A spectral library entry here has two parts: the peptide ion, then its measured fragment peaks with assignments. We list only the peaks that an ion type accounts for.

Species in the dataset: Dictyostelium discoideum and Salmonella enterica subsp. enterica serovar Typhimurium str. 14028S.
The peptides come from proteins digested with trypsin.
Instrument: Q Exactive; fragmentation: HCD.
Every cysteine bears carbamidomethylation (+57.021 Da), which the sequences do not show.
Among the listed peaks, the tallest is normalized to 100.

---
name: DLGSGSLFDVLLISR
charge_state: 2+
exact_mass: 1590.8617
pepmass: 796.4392
masses: [120.081,145.061,171.113,175.118,201.123,229.118,262.150,286.139,355.164,373.170,375.235,488.316,517.223,601.403,612.290,700.468,815.499,962.565,1075.651,1162.690,1219.709,1306.713,1363.759]
heights: [16,6,3,11,100,40,28,21,4,4,26,17,4,22,4,33,42,84,26,21,28,11,27]
ion: ["imm. F","internal-GS","internal-LG","y1+","a2+","b2+","y2+","b3+","b4-H2O+","b4+","y3+","y4+","b6+","y5+","b7-H2O+","y6+","y7+","y8+","y9+","y10+","y11+","y12+","y13+"]
Probability correct: 99%

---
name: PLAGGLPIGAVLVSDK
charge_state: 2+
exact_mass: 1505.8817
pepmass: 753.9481
masses: [129.102,130.086,147.112,183.148,211.143,228.132,268.164,282.180,299.169,325.185,339.201,341.216,349.170,368.229,396.222,438.269,448.238,481.311,499.795,509.305,551.354,561.318,788.447,998.582,1225.718,1296.745]
heights: [15,5,16,94,58,10,6,20,11,7,19,9,18,19,28,17,13,55,8,23,20,16,20,100,15,33]
ion: ["y1-H2O+","y1-NH3+","y1+","a2+","b2+","internal-GGL","internal-GLP","b3+","internal-LAGG","internal-GGLP","b4+","internal-IGAV","y3+","a5+","b5+","internal-PIGAV","y4+","a6+","y10++","b6+","internal-PIGAVL","y5+","y8+","y10+","y13+","y14+"]
Probability correct: 99%